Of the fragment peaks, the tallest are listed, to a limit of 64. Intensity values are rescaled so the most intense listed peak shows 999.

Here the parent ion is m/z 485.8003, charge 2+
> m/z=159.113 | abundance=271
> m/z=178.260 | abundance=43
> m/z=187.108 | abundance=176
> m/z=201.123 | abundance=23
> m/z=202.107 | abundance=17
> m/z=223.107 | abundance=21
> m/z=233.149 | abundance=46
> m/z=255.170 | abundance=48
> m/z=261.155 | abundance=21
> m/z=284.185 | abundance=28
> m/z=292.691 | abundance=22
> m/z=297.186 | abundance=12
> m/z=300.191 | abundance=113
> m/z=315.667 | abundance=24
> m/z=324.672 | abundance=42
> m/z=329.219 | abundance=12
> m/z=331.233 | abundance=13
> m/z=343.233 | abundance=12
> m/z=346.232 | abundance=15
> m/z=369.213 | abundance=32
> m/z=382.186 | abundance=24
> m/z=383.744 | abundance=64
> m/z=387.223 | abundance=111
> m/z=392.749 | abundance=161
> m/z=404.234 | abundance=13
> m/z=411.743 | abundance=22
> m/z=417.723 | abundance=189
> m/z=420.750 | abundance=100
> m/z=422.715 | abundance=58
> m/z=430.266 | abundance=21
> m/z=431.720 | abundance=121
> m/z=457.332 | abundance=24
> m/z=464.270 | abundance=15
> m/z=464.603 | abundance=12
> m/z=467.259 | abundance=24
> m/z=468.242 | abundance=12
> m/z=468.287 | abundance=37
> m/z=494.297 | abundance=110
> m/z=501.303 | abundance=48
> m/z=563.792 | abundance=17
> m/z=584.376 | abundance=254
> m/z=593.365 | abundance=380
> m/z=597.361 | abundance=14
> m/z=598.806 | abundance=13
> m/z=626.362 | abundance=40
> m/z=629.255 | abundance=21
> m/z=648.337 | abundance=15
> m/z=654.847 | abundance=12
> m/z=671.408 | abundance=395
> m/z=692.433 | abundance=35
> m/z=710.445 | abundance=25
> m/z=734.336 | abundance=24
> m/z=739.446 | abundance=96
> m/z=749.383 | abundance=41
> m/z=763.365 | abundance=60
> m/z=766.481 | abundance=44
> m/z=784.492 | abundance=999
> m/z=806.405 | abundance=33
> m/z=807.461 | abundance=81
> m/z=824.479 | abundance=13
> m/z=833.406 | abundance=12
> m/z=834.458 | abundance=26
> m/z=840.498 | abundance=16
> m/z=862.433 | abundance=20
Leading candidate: SVLSPLLNK
Estimated confidence: 0.99
Could also be: none in contention
Mods: none; Chemical formula: C44H79N11O13; Calculated monoisotopic mass: 969.5859 Da; Error: +0.2 ppm; Explained intensity: 59%; Protein: Epidermal growth factor receptor kinase substrate 8 (EPS8, Q12929); Protein positions: 380-388; Organism: Homo sapiens; Observed mass: 969.586 Da; Order not fixed by the main ion series: S1-V2, P5-L6
Fragment annotation: y(2) (261.155), y(5) (584.376), y(5)++ (292.691), y(6) (671.408), y(7) (784.492), y(7)++ (392.749), b(2) (187.108), b(3) (300.191), b(4) (387.223), b(6) (597.361), b(7) (710.445), b(8) (824.479), y(7)-H2O (766.481), y(7)-H2O++ (383.744), b(4)-H2O (369.213), b(7)-H2O (692.433), b(8)-NH3 (807.461), a(2) (159.113), int. LS (201.123)

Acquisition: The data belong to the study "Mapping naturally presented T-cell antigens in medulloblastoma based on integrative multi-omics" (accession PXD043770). The analysed material came from Homo sapiens. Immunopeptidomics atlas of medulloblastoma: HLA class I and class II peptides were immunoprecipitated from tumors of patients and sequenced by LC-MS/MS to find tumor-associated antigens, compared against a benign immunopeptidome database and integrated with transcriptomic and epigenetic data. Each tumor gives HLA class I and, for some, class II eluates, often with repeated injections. The sample: material: brain tumor tissue; clinical group: medulloblastoma; extract: HLA class I immunoprecipitation (W6/32). The peptides were not produced by a protease digestion step. The peptide ions were fragmented by CID; the mass spectrometer was Orbitrap Fusion Lumos.